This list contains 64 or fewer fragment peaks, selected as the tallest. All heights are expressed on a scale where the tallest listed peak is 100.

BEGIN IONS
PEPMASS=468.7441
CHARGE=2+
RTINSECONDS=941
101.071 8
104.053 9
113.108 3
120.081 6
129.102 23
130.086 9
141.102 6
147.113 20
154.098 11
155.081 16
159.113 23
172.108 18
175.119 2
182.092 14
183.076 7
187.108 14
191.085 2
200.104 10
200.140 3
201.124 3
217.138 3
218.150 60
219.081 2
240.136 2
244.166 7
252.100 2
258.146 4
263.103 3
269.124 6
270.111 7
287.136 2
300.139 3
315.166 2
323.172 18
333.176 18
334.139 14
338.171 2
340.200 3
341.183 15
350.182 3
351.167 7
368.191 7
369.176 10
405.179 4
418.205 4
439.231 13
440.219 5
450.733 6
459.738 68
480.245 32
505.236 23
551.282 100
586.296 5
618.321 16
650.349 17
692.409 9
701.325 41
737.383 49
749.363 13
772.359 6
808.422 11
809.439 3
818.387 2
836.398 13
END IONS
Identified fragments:
101.071: a1
120.081: immonium F
129.102: y1-H2O
130.086: y1-NH3
147.113: y1
172.108: a2
182.092: b2-H2O
183.076: b2-NH3
200.104: b2
200.140: y2-H2O
201.124: y2-NH3
218.150: y2
240.136: internal ASV-H2O
258.146: internal ASV
263.103: internal FD
269.124: b3-H2O
270.111: b3-NH3
287.136: b3
315.166: y3-H2O
333.176: y3
334.139: internal AFD
368.191: b4-H2O
369.176: b4-NH3
405.179: internal AFDA
439.231: b5-H2O
459.738: p-H2O²⁺
480.245: y4
551.282: y5
586.296: b6-H2O
650.349: y6
701.325: b7-H2O
737.383: y7
772.359: b8-H2O
808.422: y8
ID: QASVAFDAK
Conf.: 0.99
Mods: none | Formula: C41H65N11O14 | Theoretical neutral mass: 935.4712 Da | Precursor error: +2.6 ppm | Bond coverage: 8 of 8 | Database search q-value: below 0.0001 | From protein: 4Fe-4S ferredoxin iron-sulfur binding domain-containing protein (Celly_1857, F0RCI3) | Species: Cellulophaga lytica
Likely co-fragmented peptide: VSMLSGGER [z=2] - y1 175.119, b2 187.108, y4 418.205, y5 505.236, y6 618.321, y7 749.363, y8 836.398

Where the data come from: The study's record names Cellulophaga lytica and Pseudosulfitobacter pseudonitzschiae. Recorded for this sample: material: cells from agar colonies; medium: RMAR agar (1.2% agar). Digestion enzyme: trypsin. Acquired on Orbitrap Exploris 480 with HCD.